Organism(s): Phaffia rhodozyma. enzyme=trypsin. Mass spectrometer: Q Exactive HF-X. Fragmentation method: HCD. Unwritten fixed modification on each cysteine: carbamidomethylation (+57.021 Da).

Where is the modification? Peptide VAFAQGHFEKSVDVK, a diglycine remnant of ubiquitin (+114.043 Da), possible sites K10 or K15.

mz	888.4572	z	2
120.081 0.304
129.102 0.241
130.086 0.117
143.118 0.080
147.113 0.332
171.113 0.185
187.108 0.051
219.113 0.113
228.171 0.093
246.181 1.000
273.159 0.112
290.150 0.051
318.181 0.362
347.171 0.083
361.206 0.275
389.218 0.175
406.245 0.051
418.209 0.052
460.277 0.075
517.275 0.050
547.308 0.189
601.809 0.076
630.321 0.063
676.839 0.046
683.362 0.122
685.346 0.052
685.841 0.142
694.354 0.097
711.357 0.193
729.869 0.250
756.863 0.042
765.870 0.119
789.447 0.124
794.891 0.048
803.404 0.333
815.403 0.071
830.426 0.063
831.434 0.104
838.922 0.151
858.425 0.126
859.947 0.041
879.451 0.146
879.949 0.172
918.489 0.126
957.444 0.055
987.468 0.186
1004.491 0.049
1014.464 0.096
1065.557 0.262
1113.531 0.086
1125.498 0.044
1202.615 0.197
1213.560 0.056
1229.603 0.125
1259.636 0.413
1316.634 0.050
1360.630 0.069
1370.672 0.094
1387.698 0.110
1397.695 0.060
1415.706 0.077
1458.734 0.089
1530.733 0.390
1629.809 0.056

The position is K10, as in VAFAQGHFEK(+114.04)SVDVK. The ions y1 at 147.113, y2 at 246.181 and b13 at 1530.733 fit K10 and not K15.

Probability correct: 99%
Fragment matches: 147.113: y1, 246.181: y2, 361.206: y3, 460.277: y4, 547.308: y5, 789.447: y6, 918.489: y7, 1065.557: y8, 1202.615: y9, 601.809: y9^2, 1259.636: y10, 630.321: y10^2, 1387.698: y11, 694.354: y11^2, 1458.734: y12, 729.869: y12^2, 803.404: y13^2, 838.922: y14^2, 171.113: b2, 318.181: b3, 389.218: b4, 517.275: b5, 711.357: b7, 858.425: b8, 987.468: b9, 1229.603: b10, 1316.634: b11, 1415.706: b12, 1530.733: b13, 765.870: b13^2, 1629.809: b14, 815.403: b14^2, 129.102: y1-18, 130.086: y1-17, 228.171: y2-18, 1370.672: y11-17, 685.346: y11-18^2, 685.841: y11-17^2, 794.891: y13-17^2, 1397.695: b12-18, 756.863: b13-18^2, 143.118: a2, 683.362: a7, 830.426: a8, 879.451: parent-18^2, 879.949: parent-17^2, 187.108: internal-SV, 219.113: internal-AF, 290.150: internal-AFA, 347.171: internal-FAQ, 418.209: internal-AFAQ, 120.081: F immonium